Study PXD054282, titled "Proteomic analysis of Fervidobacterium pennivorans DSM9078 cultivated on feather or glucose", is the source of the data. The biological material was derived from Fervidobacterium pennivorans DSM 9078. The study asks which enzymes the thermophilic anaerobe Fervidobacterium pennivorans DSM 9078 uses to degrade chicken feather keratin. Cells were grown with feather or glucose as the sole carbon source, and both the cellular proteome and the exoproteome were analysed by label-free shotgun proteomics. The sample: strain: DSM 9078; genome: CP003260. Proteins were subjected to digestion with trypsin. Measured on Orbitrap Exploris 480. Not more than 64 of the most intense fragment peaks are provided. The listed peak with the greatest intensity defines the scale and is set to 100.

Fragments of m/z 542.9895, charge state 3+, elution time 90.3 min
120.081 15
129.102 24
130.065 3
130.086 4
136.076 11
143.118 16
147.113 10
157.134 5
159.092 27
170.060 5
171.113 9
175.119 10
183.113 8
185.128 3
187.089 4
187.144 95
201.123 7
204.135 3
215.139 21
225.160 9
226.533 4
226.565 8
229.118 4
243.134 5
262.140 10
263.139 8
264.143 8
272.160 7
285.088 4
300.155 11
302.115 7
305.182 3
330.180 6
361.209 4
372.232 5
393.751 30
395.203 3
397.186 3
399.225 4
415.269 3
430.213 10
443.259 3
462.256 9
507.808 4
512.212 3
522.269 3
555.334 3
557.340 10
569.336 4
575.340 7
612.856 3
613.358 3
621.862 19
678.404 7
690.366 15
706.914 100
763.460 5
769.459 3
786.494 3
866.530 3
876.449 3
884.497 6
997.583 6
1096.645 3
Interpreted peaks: y1 = 175.119, y6 = 786.494, y6^2+ = 393.751, y8^2+ = 507.808, y9^2+ = 557.340, y10^2+ = 621.862, y11^2+ = 678.404, y12^2+ = 706.914, y13^2+ = 763.460, b2 = 215.139, b3 = 272.160, b6 = 613.358, y4-NH3 = 555.334, y7-NH3 = 884.497, y8-NH3 = 997.583, y9-NH3 = 1096.645, y10-H2O^2+ = 612.856, a2 = 187.144, internal LG-CO = 143.118, internal LG = 171.113, internal EV-CO = 201.123, internal EV = 229.118, internal IE = 243.134, internal GIE = 300.155, internal GIEV = 399.225
Candidates:
1) TLGIEVLDTIIQRR [near certain]
Chemical formula: C71H127N21O22 | Backbone bonds with an ion: 8 of 13 | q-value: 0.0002 | Protein: GTPase HflX (hflX, H9UAF7) | Position in protein: 34-47 | Species: Fervidobacterium pennivorans